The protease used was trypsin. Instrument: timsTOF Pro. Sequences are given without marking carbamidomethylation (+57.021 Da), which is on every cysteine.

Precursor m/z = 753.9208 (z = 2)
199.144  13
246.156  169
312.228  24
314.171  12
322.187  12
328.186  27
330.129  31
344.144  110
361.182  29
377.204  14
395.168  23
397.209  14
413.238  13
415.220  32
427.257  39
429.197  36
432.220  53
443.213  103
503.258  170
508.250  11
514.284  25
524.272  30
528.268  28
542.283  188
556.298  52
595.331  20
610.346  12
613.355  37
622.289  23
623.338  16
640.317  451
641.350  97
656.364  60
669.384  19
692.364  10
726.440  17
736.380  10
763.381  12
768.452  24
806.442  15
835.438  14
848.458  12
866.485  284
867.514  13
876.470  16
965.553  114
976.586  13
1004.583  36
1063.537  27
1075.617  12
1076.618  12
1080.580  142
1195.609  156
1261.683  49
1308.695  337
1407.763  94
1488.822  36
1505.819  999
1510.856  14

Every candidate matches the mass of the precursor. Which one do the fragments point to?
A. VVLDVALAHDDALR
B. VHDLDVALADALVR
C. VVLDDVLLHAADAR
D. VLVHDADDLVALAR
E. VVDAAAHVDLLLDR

Final answer: C, VVLDDVLLHAADAR.

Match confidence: very high
Fragment annotation: b2 (199.144), y2 (246.156), b3 (312.228), internal LHA (322.187), internal VLD (328.186), internal DDV (330.129), internal LDD (344.144), y3 (361.182), y7++ (377.204), internal HAAD (395.168), b4 (427.257), y4 (432.220), internal VLDD (443.213), y5 (503.258), a5 (514.284), b5-H2O (524.272), b5 (542.283), a6 (613.355), b6-H2O (623.338), y6 (640.317), b6 (641.350), y7-NH3 (736.380), y8 (866.485), b8 (867.514), y9 (965.553), a9 (976.586), b9 (1004.583), b10 (1075.617), b10 13C (1076.618), y10 (1080.580), y11 (1195.609), b12 (1261.683), y12 (1308.695), y13 (1407.763)